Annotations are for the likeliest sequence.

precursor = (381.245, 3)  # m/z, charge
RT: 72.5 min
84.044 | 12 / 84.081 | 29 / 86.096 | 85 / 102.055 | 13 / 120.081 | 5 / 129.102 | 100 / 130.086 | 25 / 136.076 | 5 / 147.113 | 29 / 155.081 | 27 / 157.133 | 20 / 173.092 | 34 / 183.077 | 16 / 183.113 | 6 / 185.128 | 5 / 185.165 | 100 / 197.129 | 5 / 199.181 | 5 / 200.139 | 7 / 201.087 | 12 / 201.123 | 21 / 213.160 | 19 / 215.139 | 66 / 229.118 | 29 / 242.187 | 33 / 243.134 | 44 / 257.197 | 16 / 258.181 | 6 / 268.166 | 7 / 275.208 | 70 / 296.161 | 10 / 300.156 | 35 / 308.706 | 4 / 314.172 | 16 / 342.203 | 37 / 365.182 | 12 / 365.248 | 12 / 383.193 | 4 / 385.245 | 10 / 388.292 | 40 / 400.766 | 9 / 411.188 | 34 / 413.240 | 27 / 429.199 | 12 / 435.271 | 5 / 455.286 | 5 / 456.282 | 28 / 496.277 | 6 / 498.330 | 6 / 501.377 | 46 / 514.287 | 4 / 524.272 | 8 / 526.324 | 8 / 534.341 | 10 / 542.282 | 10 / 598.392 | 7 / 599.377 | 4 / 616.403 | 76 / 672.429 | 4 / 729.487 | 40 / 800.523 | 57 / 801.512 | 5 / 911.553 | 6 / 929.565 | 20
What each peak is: y1-H2O (129.102), a2 (185.165), imm. L/I (86.096), y5 (616.403), y2 (275.208), LE-CO internal (215.139), y7 (800.523), y4 (501.377), LE internal (243.134), y3 (388.292), y6 (729.487), b3 (342.203), ALD internal (300.156), EA-CO internal (173.092), LK internal (242.187), LD internal (229.118), imm. K-NH3 (84.081), y1 (147.113), y8-H2O^2+ (456.282), b4 (413.240), y1-NH3 (130.086), LD-CO internal (201.123), AL-CO internal (157.133), y8 (929.565), b2 (213.160), y2-H2O (257.197), EA-H2O internal (183.077), LEA internal (314.172), imm. E (102.055), EA internal (201.087), EALD internal (429.199), y6^2+ (365.248), imm. E-H2O (84.044), a4 (385.245), LEA-H2O internal (296.161), y7^2+ (400.766), b5 (526.324), y5-H2O (598.392), y8-H2O (911.553), a5 (498.330), y2-NH3 (258.181), AL internal (185.128), LDLL internal (455.286), y5-NH3 (599.377), y5^2+ (308.706)
Best candidate: VLEALDLLKK 0.99
Molecular formula: C53H96N12O15
Calculated monoisotopic mass: 1140.7118 Da
Intensity explained: 88%
Backbone bonds with an ion: 8 of 9
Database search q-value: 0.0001
Protein: Small ribosomal subunit protein bS20c (KIW84_044232, A0A9D5AVR1)
Species: Pisum sativum
Order not fixed by the main ion series: V1-L2

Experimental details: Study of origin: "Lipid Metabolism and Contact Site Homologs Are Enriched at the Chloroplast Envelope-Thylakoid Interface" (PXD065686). Material from Lathyrus oleraceus was analysed. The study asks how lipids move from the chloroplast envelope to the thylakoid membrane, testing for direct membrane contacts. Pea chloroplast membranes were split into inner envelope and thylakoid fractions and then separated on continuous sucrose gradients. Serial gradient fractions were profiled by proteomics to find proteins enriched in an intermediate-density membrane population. The sample: material: chloroplast membrane fraction; extract: sucrose gradient membrane fraction, in-gel tryptic digest. Proteolysis was carried out with trypsin. Tandem mass spectra were obtained on Orbitrap Eclipse.